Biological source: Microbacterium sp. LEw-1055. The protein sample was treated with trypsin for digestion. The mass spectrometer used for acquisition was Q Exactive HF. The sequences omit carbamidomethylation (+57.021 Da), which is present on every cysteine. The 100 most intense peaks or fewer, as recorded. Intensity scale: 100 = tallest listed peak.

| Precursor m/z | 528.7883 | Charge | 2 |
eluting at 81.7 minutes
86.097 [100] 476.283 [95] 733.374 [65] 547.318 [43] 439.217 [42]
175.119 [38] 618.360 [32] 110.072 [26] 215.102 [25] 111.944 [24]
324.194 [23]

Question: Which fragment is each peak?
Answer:
86.097  imm L/I
175.119  y1
215.102  int(VD)
324.194  b3
439.217  b4
476.283  y4
547.318  y5
618.360  y6
733.374  y7

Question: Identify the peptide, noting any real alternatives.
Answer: (-17.03)-QLVDAATSLR (99%)

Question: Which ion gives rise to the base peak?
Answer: m/z 86.097 corresponds to imm L/I, i.e. the immonium ion of leucine or isoleucine.